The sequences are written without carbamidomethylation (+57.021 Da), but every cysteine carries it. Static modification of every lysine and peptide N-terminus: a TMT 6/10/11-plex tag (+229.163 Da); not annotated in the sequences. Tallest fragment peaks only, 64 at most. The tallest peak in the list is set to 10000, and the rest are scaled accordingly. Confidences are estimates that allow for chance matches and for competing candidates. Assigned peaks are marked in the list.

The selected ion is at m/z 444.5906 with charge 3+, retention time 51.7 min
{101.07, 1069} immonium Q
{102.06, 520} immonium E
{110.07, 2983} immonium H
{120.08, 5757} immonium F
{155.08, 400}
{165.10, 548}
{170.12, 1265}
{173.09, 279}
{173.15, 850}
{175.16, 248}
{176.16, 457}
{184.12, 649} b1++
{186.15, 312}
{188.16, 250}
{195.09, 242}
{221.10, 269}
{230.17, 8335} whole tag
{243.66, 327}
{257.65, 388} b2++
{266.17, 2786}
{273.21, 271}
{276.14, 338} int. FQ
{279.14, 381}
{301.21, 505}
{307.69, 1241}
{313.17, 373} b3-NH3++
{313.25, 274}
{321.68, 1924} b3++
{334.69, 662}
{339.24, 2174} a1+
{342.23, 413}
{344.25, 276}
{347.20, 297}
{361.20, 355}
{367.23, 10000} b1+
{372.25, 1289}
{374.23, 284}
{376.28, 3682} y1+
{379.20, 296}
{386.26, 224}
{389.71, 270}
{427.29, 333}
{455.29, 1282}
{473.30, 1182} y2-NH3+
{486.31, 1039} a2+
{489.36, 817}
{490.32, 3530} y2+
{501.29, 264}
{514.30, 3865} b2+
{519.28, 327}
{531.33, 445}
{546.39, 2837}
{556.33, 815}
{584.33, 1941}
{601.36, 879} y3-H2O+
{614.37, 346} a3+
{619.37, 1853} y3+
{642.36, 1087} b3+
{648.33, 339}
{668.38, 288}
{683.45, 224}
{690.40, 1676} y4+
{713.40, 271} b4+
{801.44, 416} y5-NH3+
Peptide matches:
1. HFQAENK - very high, 99%
Modified residues: only the fixed ones
Formula: C54[13C]8H96N14[15N]2O16
Error: +7.5 ppm
Share of listed intensity explained: 68%
Backbone bonds with an ion: 6 of 6
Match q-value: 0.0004
Protein match: CRISPR-associated helicase Cas3 (Dhaf_3933, B8FSG0)
Taxon: Desulfitobacterium hafniense
Measured neutral mass: 1330.750 Da
Residues the ladder does not order: none

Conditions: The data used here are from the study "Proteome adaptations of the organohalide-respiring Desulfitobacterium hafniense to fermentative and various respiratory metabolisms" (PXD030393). The sample analysed here came from Desulfitobacterium hafniense DCB-2. Sample conditions: strain: DCB-2; material: cells; extract: OFF-Gel peptide fraction; fraction: 09. Proteins were subjected to digestion with trypsin. MS2 spectra: HCD, acquired on Orbitrap Fusion Lumos.